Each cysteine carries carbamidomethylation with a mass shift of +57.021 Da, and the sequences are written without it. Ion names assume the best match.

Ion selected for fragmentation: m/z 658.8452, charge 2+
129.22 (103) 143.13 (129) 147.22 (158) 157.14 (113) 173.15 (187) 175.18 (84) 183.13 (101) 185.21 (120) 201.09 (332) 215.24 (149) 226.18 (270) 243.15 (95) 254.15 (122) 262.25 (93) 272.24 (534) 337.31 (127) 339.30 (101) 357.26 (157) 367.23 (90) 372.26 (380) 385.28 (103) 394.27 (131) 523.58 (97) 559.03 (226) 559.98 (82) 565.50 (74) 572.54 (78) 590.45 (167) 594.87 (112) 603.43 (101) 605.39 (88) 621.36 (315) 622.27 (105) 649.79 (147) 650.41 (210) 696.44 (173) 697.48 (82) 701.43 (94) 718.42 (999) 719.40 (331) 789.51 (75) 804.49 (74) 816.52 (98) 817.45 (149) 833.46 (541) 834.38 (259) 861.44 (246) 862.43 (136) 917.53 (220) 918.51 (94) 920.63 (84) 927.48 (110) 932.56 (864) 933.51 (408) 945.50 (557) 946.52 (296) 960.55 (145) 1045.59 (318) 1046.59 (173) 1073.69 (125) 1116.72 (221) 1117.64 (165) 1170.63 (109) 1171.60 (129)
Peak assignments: y1 = 147.22 | y3 = 372.26 | y6 = 696.44 | y7 = 833.46 | y8 = 932.56 | y9 = 1045.59 | y9++ = 523.58 | y10 = 1116.72 | y10++ = 559.03 | b2 = 201.09 | b3 = 272.24 | b4 = 385.28 | b6 = 621.36 | b7 = 718.42 | b8 = 817.45 | b9 = 945.50 | b11 = 1170.63 | b2-H2O = 183.13 | b3-H2O = 254.15 | b4-H2O = 367.23 | b9-H2O = 927.48 | a2 = 173.15 | a4 = 357.26 | a8 = 789.51 | a9 = 917.53 | precursor-H2O++ = 649.79 | b6 iso1 = 622.27 | y6 iso1 = 697.48 | b7 iso1 = 719.40 | y7 iso1 = 834.38 | y8 iso1 = 933.51 | b9 iso1 = 946.52 | y9 iso1 = 1046.59 | y10 iso1 = 1117.64
Top hit: EAAIVDPVQPQK plus a sodium ion in place of a proton (+21.982 Da), site not determined [0.90]
Neutral mass: 1315.676 Da

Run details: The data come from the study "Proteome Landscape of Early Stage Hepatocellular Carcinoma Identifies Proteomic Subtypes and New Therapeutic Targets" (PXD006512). The sample comes from Homo sapiens. The digesting enzyme was trypsin. The mass spectrometer used was Orbitrap Fusion, with HCD as the fragmentation method. Expect fragment mass errors of up to 0.5 m/z.